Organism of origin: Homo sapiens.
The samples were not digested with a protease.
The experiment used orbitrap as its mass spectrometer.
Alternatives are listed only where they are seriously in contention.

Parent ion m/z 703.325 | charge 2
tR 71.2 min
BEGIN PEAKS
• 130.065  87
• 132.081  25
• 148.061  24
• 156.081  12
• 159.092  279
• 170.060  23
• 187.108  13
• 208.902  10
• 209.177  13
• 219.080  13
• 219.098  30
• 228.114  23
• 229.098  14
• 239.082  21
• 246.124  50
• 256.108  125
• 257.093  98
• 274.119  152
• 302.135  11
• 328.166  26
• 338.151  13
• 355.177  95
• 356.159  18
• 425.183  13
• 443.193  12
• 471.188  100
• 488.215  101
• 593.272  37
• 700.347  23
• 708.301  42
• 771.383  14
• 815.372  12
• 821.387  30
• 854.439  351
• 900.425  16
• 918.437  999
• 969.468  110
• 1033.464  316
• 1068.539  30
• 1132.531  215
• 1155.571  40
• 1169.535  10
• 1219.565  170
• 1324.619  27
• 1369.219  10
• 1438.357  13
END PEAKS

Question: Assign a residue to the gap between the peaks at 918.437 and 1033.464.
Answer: The residue mass of aspartate (D) is 115.027, which matches the gap of 115.027.

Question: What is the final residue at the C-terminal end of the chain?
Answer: Glutamate, i.e. E.

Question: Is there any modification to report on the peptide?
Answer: Yes, the peptide carries oxidation on M10.

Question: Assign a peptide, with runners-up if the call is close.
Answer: WSVDPLDRAM[+15.9949]AE (firm)

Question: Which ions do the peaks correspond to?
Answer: 148.061 is y(1) | 159.092 is imm(W) | 187.108 is SV internal | 219.080 is AM[+15.9949] internal | 219.098 is y(2) | 246.124 is a(2) | 256.108 is b(2)-H2O | 274.119 is b(2) | 302.135 is y(3)-CH4SO | 355.177 is b(3)-H2O | 488.215 is b(4) | 593.272 is y(5) | 700.347 is PLDRAM[+15.9949] internal | 708.301 is y(6) | 821.387 is y(7) | 854.439 is y(8)-CH4SO | 900.425 is y(8)-H2O | 918.437 is y(8) | 969.468 is y(9)-CH4SO | 1033.464 is y(9) | 1068.539 is y(10)-CH4SO | 1132.531 is y(10) | 1155.571 is y(11)-CH4SO | 1169.535 is b(10)-H2O | 1219.565 is y(11)